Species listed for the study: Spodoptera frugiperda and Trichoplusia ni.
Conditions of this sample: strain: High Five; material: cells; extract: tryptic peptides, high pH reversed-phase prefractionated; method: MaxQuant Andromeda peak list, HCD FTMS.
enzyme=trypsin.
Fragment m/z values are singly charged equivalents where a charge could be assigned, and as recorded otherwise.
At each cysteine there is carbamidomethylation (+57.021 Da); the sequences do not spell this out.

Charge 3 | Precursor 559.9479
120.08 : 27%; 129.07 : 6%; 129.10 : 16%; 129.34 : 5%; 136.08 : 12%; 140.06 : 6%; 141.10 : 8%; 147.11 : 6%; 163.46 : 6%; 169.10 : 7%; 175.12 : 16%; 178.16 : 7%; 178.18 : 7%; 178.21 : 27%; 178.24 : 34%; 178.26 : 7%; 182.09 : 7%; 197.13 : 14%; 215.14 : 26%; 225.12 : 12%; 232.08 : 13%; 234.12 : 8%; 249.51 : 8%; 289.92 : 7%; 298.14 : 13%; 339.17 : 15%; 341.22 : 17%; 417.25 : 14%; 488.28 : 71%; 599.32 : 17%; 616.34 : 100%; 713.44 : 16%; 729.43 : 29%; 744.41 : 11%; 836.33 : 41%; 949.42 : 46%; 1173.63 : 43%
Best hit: ACSMKEELLQAIER
Conf.: 0.99
Modified residues: only the fixed ones; Molecular formula: C69H120N20O24S2; Monoisotopic mass: 1676.8226 Da; Cleavages seen: 7 of 13; Protein match: Protein strawberry notch isoform X1 (LOC113494396, A0A7E5VJK9); Organism: Trichoplusia ni; Neutral mass: 1676.822 Da; Order taken from the database: A1-C2, S3-E7, I12-E13
Marked peaks: y_1 175.12, b_2 232.08, y_3 417.25, y_4 488.28, y_5-NH3 599.32, y_5 616.34, y_6 729.43, b_7 836.33, b_8 949.42